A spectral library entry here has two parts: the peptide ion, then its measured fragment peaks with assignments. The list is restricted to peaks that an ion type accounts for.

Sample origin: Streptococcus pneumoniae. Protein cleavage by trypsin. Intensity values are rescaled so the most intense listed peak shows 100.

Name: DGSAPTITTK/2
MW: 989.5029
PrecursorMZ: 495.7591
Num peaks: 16
129.102 7 y1-18
145.060 10 a2
173.056 14 b2
232.093 8 a3
242.077 34 b3-18
260.088 24 b3
313.114 15 b4-18
330.700 28 y6(2+)
331.125 9 b4
349.208 12 y3
462.292 7 y4
563.341 9 y5
642.383 5 y6-18
660.392 100 y6
731.430 29 y7
818.461 10 y8
Confidence: very strong, 99%

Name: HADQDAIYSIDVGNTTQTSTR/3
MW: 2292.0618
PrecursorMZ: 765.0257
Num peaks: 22
136.076 32 imm Y
316.152 9 int(SID)
319.630 8 b6(2+)
479.215 15 int(YSID)
492.215 13 b9-18(2+)
567.217 14 b5
592.306 16 y5
638.254 43 b6
693.351 15 y6
723.340 12 a7
751.337 100 b7
794.401 12 y7
908.443 27 y8
914.399 18 b8
948.436 33 y9-17
965.464 94 y9
983.419 36 b9-18
1001.432 17 b9
1064.532 24 y10
1179.563 42 y11
1229.544 26 b11
1379.682 12 y13
Confidence: very strong, 99%

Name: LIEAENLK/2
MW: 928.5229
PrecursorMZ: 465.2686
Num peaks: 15
129.102 8 y1-18
199.180 63 a2
227.175 13 b2
243.134 4 int(IE)
244.094 7 int(EN)
260.197 6 y2
315.132 5 int(AEN)
338.205 5 b3-18
374.240 12 y3
444.173 7 int(EAEN)
503.286 7 y4
574.320 22 y5
685.352 27 y6-18
703.362 100 y6
816.446 19 y7
Confidence: very strong, 99%